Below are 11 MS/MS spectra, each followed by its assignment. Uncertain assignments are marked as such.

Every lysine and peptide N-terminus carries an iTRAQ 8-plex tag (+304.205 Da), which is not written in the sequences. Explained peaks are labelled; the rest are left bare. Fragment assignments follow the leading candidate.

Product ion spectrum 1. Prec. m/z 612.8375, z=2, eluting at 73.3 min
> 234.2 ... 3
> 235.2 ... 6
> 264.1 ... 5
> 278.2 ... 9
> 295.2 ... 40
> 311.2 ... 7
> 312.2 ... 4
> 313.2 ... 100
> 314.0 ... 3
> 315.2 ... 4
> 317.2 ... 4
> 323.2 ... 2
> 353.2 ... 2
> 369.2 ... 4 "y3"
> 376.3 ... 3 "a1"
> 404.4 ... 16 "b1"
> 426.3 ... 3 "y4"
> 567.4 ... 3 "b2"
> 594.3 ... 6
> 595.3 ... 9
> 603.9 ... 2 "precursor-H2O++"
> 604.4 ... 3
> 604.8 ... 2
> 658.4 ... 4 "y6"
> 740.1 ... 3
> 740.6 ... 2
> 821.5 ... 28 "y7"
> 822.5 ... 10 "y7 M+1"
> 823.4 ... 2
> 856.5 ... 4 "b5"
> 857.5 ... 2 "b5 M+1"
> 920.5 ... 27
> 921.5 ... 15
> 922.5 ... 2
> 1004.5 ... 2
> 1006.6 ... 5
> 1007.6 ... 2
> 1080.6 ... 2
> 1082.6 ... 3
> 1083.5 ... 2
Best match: VYTMGPPR
Confidence in the match: fairly high
Cleavages seen: 4 of 7

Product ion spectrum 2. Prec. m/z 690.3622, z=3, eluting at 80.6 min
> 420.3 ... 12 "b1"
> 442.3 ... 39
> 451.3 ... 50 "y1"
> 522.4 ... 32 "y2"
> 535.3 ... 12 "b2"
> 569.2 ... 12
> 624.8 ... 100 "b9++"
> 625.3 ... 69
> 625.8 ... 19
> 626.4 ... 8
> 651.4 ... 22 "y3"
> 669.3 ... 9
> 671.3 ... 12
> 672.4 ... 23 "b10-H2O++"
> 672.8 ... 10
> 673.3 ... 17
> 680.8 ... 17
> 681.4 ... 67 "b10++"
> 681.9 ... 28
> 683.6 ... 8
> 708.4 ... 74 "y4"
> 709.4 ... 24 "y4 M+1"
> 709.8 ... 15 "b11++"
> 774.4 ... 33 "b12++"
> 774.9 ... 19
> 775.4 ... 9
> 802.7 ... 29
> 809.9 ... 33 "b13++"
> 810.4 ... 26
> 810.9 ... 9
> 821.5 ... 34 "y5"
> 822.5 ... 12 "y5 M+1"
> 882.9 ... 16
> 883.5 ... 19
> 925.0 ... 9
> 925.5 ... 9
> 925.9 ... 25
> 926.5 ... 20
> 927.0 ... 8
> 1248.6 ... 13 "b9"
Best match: DDPSQSTNVLGEAK
Confidence in the match: high
Cleavages seen: 7 of 13; Protein's organism: Staphylococcus aureus

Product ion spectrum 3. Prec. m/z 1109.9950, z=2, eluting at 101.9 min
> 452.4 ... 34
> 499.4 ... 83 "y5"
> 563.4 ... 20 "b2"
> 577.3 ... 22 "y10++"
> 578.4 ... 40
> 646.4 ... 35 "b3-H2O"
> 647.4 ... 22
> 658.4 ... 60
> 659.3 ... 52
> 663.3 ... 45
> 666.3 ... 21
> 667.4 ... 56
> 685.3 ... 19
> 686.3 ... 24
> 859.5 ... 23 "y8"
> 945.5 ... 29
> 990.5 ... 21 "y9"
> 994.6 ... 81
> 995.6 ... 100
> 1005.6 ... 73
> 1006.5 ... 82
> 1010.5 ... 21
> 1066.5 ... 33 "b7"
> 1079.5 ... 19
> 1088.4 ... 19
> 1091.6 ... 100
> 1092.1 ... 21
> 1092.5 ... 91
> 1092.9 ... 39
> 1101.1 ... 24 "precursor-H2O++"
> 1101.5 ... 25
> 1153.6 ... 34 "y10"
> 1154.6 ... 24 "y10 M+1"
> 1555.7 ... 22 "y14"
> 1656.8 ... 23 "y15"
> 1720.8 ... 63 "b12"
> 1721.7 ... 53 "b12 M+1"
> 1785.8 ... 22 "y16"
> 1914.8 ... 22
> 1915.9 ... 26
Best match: EETGSEEYMNMDLGPGR
Confidence in the match: fairly high
Cleavages seen: 7 of 16; Protein's organism: Mus musculus

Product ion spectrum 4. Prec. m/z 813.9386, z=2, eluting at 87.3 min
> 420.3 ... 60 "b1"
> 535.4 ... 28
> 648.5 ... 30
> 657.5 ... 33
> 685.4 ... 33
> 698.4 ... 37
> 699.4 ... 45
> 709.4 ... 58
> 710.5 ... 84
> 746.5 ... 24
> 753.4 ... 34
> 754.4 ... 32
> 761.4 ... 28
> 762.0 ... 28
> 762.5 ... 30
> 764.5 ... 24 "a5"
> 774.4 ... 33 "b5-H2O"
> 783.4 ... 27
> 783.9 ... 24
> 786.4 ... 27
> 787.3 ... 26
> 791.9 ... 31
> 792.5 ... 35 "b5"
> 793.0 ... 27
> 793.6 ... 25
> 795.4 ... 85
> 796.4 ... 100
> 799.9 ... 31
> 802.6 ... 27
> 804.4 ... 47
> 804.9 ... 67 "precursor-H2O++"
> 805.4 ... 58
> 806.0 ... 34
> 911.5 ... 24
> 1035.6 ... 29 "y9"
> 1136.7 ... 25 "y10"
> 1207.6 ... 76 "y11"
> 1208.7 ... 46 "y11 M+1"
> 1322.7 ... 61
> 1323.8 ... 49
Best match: DATSLNQAALYR
Confidence in the match: fairly high
Cleavages seen: 4 of 11; Protein's organism: Mus musculus

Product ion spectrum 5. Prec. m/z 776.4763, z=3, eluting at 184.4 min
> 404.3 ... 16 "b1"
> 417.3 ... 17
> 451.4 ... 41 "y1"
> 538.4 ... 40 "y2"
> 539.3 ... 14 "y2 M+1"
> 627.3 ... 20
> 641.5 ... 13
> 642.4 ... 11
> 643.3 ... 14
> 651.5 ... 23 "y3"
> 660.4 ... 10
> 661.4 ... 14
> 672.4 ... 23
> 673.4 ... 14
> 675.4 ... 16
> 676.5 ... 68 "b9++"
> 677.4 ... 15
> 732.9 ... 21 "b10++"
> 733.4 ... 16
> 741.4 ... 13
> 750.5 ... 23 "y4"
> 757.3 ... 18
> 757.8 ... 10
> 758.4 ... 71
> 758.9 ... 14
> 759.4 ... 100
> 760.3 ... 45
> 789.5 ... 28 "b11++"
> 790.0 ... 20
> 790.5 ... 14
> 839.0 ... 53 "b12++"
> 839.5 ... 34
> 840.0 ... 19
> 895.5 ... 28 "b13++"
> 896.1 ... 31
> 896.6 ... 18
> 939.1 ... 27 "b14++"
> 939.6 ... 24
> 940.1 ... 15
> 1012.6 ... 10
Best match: VPFVLTQDFLIVISK
Confidence in the match: high
Cleavages seen: 7 of 14; Protein's organism: Mus musculus

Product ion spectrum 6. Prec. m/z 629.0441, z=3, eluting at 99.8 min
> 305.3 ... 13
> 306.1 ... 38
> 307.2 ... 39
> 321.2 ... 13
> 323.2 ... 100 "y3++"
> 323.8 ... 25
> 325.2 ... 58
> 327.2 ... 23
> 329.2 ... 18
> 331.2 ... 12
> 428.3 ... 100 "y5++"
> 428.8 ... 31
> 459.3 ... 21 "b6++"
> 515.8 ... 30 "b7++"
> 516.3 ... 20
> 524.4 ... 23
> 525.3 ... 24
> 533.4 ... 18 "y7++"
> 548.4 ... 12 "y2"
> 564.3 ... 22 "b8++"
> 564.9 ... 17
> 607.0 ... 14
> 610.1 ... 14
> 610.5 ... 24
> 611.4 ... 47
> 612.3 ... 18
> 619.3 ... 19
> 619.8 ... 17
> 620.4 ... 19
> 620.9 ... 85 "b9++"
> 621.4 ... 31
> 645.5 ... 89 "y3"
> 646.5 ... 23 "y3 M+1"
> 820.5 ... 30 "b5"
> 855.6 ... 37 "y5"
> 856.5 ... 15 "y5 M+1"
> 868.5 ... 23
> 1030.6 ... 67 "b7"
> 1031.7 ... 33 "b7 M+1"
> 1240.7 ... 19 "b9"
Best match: NSSNLPLPLPPK
Confidence in the match: fairly high
Cleavages seen: 6 of 11; Protein's organism: Mus musculus

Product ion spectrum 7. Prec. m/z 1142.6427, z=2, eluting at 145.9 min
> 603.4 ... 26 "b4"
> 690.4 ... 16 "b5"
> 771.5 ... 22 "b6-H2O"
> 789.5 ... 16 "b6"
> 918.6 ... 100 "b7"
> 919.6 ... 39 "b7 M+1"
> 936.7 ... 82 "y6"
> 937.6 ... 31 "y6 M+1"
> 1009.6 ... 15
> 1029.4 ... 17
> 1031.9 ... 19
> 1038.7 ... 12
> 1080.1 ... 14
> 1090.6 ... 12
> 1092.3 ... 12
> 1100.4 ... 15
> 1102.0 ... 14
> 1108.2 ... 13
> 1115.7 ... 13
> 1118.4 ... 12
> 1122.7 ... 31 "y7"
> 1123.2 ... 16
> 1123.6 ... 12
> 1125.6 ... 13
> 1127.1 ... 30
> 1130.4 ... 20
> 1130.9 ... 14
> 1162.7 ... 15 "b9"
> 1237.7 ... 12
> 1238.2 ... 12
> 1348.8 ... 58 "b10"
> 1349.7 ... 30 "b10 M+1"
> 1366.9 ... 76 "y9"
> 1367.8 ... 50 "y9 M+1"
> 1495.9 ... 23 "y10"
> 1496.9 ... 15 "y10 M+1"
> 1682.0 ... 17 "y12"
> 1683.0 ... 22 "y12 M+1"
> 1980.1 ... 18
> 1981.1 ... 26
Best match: AAGVSVEPFWPGLFAK
Confidence in the match: fairly high
Cleavages seen: 6 of 15; Protein's organism: Mus musculus

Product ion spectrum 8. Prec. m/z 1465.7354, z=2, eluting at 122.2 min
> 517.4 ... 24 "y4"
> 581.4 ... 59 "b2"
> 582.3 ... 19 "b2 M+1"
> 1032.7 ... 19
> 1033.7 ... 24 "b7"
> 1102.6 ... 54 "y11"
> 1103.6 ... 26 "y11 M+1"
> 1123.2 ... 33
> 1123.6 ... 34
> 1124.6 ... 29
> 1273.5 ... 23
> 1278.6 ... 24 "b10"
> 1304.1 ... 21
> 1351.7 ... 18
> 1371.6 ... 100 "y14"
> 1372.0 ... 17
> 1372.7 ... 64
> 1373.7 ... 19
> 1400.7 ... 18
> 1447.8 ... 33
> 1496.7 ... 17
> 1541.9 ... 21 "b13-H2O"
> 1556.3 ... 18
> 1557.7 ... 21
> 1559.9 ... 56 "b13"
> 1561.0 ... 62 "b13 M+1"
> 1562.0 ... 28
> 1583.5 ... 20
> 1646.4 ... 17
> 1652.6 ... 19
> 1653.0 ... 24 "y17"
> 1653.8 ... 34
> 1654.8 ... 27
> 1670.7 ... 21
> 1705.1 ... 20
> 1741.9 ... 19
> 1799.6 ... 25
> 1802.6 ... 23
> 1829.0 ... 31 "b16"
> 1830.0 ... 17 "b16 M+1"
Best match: YIPGANLGTSPALPGDEAAGAADLDNR
Confidence in the match: low

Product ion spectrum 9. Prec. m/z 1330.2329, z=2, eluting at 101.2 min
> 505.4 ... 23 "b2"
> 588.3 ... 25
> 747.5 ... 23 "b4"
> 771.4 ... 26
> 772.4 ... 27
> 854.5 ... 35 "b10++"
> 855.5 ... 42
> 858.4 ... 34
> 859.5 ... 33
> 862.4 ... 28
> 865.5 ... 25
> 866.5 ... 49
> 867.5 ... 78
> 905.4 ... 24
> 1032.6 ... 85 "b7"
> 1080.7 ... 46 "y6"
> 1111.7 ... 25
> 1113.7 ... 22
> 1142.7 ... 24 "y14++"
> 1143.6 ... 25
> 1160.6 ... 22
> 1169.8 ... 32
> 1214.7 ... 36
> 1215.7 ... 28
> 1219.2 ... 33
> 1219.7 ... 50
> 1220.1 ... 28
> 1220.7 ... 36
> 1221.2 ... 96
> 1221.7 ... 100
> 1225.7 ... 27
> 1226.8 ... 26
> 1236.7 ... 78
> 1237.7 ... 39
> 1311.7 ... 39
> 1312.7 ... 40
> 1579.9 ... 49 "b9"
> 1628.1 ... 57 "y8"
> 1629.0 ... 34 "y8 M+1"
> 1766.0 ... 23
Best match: AELEGLDKDQMLQEK
Confidence in the match: fairly high
Cleavages seen: 6 of 14; Protein's organism: Mus musculus

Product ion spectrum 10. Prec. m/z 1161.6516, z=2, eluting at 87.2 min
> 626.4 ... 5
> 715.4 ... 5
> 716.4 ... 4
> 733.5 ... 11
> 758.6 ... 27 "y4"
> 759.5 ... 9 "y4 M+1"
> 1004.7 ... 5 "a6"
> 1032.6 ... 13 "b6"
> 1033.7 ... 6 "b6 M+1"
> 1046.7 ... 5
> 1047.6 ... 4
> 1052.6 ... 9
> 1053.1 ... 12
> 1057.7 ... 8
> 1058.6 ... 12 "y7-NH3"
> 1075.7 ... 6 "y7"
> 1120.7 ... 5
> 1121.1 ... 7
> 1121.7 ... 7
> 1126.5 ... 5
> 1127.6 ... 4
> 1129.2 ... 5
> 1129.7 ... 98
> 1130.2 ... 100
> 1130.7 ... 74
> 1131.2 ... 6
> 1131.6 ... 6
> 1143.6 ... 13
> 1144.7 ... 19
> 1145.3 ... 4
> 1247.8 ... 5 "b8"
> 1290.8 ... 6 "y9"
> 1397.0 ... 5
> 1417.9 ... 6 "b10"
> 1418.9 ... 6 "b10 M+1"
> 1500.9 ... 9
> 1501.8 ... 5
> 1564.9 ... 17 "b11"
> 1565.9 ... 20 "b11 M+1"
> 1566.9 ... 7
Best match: TREELVSQGIM[Oxidation]PPLK
Confidence in the match: fairly high
Cleavages seen: 4 of 14; Protein's organism: Mus musculus

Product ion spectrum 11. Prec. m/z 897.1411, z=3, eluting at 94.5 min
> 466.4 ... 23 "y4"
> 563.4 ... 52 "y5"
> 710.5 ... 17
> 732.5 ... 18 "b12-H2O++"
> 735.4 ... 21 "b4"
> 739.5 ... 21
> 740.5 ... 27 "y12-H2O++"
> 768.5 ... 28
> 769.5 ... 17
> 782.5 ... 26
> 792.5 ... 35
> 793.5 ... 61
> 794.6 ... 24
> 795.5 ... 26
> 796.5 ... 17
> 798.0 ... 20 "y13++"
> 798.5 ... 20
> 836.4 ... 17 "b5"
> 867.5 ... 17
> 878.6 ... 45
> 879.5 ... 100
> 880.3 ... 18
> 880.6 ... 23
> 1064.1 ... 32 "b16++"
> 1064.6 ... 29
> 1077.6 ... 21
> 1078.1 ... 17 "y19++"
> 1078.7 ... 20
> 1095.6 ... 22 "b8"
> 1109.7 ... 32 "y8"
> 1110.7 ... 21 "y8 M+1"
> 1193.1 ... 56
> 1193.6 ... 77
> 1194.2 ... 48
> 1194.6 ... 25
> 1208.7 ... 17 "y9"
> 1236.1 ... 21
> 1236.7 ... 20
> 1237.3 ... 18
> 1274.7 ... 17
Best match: TESITATSPASMVGGKPGSFR
Confidence in the match: fairly high
Cleavages seen: 8 of 20; Protein's organism: Mus musculus

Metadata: Source species: Mus musculus. Light formalin crosslinking, p85 PI3K immunoprecipitation, urea denaturation, TCEP/4-vinylpyridine, trypsin digest, iTRAQ 8plex, pooled; C18 pH 2 cleanup plus high-pH RP fractions; 260-min nano-LC C18, Orbitrap Fusion SPS-MS3 reporter quantification. Conditions of this sample: strain: Ht22; material: cells; extract: PI3K p85 immunoprecipitate; mixed channels: astrocyte conditioned media x3, cell-free media x3, blocking-peptide negative control. Peptides were generated by digestion with trypsin. Setup: Orbitrap Fusion, CID. MS2 resolution: low (0.5 m/z tolerance).